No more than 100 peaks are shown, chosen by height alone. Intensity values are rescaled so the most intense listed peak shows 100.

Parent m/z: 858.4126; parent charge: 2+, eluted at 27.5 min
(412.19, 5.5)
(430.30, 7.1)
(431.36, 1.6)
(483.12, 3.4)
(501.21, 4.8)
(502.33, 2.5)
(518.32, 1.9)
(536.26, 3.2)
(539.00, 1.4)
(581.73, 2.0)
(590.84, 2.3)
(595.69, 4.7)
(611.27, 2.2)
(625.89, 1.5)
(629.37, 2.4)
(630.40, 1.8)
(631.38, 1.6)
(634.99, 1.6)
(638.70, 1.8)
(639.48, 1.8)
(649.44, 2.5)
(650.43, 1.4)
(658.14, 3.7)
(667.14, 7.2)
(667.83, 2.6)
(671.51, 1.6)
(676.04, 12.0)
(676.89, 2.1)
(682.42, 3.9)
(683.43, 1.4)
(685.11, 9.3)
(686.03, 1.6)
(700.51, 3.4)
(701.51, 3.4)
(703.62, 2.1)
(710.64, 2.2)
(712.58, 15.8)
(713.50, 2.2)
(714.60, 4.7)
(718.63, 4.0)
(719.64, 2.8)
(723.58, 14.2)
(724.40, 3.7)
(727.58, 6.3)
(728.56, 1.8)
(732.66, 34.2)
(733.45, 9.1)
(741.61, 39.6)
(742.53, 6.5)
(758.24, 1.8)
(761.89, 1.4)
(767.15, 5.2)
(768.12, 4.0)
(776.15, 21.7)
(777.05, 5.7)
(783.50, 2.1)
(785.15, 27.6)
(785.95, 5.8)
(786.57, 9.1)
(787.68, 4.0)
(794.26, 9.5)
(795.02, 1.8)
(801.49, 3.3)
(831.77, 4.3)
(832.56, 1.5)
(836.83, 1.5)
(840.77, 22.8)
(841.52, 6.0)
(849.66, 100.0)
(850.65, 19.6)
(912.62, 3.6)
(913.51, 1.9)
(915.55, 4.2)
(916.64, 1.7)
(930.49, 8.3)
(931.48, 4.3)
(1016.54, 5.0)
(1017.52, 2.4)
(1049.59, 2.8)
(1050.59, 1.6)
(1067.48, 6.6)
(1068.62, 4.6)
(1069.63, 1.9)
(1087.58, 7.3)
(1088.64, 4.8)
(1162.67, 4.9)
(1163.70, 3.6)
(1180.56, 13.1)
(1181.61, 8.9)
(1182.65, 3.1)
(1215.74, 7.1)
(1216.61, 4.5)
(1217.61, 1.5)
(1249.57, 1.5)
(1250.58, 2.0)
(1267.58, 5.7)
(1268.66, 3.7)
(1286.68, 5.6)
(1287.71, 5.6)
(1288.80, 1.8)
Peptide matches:
1. EYHAKATEHLSTLSE (99%)
Molecular formula: C74H114N20O27
Calculated mass: 1714.8162 Da
Intensity explained: 63%
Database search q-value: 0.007
Protein: Apolipoprotein A-I (APOA1, P02647)
Specificity: one end was not made by the enzyme
Stretches of unproven order: S14-E15
Fragment annotation: [(412.19, "b3-H2O"), (430.30, "b3"), (501.21, "b4"), (536.26, "y5"), (611.27, "b5-H2O"), (629.37, "b5"), (649.44, "y6"), (650.43, "y6 M+1"), (676.04, "b12-H2O^2+"), (682.42, "b6-H2O"), (685.11, "b12^2+"), (700.51, "b6"), (712.58, "y13^2+"), (732.66, "b13-H2O^2+"), (741.61, "b13^2+"), (783.50, "b7-H2O"), (785.15, "b14^2+ or y14-H2O^2+"), (786.57, "y7"), (787.68, "y7 M+1"), (794.26, "y14^2+"), (801.49, "b7"), (849.66, "prec-H2O^2+"), (912.62, "b8-H2O"), (915.55, "y8"), (916.64, "y8 M+1"), (930.49, "b8"), (931.48, "b8 M+1"), (1016.54, "y9"), (1017.52, "y9 M+1"), (1049.59, "b9-H2O"), (1067.48, "b9"), (1068.62, "b9 M+1"), (1087.58, "y10"), (1088.64, "y10 M+1"), (1162.67, "b10-H2O"), (1180.56, "b10"), (1181.61, "b10 M+1"), (1215.74, "y11"), (1216.61, "y11 M+1"), (1267.58, "b11"), (1286.68, "y12"), (1287.71, "y12 M+1")]

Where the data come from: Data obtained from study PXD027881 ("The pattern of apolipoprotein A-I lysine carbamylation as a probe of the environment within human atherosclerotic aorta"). The sample was prepared from Homo sapiens. Protein cleavage by Glu-C. Spectra were recorded on Orbitrap Fusion Lumos using CID fragmentation. MS2 resolution: low (0.5 m/z tolerance).